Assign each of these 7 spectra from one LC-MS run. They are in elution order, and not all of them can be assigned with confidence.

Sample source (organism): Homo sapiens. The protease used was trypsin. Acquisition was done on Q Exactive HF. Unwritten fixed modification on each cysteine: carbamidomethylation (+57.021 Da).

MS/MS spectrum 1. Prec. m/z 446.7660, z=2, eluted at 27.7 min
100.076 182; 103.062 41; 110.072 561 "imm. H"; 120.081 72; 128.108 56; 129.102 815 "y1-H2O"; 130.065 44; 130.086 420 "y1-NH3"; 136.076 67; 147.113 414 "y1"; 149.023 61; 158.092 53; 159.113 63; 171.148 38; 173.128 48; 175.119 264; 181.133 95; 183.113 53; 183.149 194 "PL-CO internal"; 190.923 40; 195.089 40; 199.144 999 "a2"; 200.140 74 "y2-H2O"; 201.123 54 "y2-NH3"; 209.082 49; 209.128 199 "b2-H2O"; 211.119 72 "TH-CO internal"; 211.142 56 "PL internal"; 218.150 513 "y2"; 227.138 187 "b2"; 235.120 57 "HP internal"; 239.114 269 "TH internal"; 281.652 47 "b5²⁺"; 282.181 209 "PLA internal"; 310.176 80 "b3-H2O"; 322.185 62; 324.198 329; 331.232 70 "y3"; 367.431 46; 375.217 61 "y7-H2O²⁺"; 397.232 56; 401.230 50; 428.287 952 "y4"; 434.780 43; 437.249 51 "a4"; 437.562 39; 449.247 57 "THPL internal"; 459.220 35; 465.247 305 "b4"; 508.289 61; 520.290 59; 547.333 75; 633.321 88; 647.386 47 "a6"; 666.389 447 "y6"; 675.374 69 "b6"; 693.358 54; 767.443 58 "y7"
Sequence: [+26.0157]-VTTHPLAK
How sure: strong
Order not fixed by the main ion series: T3-H4

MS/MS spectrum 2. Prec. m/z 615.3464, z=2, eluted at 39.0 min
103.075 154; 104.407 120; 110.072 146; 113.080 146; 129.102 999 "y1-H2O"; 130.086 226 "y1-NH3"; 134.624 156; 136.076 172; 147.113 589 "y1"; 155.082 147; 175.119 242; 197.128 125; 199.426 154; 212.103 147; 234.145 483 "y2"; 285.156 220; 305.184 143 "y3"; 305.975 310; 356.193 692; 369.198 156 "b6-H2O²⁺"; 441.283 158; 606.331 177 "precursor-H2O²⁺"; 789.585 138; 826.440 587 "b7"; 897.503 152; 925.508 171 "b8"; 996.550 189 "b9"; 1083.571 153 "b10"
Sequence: [+42.0106]-IRDQLSAVASK
How sure: very weak

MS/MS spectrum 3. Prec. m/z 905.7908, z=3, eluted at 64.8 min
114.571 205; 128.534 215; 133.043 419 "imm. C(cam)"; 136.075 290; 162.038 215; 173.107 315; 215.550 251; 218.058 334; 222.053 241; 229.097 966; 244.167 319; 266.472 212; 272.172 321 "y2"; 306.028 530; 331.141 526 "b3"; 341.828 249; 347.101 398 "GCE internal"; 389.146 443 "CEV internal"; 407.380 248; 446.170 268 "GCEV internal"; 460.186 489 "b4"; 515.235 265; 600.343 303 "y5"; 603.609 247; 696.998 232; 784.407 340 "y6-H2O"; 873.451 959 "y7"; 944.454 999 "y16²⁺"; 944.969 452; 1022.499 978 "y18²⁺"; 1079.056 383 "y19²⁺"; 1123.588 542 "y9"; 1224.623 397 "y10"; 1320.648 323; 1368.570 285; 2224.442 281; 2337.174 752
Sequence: LGCEVLGVSVDSQFTHLAW[+15.9949]INTPR
How sure: weak

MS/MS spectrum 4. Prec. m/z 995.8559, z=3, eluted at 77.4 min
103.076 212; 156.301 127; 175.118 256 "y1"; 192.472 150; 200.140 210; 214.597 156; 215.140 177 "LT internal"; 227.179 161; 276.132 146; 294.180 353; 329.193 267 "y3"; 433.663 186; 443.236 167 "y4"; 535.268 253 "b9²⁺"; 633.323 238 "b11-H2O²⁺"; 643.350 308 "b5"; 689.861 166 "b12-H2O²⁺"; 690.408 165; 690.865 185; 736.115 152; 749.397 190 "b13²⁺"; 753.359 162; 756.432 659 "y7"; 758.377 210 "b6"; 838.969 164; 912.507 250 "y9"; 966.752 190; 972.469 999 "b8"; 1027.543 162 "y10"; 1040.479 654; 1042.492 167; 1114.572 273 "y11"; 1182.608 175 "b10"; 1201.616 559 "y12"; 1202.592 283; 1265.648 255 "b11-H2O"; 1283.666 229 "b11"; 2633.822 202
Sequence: [+42.0106]-YRIPADVDPLTITSSLSSDGVLTVNGPR
How sure: moderate

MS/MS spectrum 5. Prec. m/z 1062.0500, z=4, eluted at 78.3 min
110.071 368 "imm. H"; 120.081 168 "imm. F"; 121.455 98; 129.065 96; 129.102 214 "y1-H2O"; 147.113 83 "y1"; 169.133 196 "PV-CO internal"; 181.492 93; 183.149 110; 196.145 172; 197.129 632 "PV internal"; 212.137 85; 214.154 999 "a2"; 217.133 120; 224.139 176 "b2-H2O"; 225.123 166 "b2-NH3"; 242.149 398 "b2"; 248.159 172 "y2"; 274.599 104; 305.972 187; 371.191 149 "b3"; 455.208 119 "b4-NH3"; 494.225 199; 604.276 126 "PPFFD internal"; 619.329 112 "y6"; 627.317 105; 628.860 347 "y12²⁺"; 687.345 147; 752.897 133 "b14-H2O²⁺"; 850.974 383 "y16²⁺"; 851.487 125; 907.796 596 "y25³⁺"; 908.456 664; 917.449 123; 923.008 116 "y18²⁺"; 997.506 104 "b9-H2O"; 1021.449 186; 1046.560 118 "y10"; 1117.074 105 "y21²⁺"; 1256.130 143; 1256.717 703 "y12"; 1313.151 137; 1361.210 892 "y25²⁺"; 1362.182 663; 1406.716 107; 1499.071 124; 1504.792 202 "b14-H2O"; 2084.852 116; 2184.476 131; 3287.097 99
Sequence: QIETGPFLEAVSHLPPFFDCLGSPVFTPIKADISGNITK as its M+2 isotope
How sure: strong
Order not fixed by the main ion series: Q1-I2, T4-L14, P15-F18, D19-L21, G22-S23, P24-T27, P28-I29, K30-I33, S34-I37

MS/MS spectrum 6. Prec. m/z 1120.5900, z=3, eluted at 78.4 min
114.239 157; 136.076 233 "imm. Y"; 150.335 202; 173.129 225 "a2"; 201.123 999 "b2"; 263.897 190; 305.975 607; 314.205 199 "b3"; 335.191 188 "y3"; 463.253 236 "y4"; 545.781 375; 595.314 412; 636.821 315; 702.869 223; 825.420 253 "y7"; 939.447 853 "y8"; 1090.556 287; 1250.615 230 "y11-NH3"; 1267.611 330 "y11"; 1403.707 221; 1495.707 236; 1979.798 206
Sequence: SLIPSYIRDSTVAVVVYDITNLNSFQQTSK as its M+1 isotope
How sure: weak

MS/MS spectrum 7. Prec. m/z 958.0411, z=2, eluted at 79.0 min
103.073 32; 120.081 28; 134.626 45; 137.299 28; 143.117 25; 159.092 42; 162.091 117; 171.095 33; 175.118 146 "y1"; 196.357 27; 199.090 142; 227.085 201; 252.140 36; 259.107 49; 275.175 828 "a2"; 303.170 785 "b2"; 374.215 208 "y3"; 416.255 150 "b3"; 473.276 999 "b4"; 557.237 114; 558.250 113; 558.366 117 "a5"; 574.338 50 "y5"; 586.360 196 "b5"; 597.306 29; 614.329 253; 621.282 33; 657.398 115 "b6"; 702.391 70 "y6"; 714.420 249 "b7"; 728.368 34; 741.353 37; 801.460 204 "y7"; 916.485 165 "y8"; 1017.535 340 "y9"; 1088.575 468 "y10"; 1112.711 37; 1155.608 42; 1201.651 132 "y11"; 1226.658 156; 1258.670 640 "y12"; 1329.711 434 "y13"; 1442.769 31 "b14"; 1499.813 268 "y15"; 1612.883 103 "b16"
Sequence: [+26.0157]-LYIGLAGLATDVQTVAQR
How sure: strong
Order not fixed by the main ion series: L1-Y2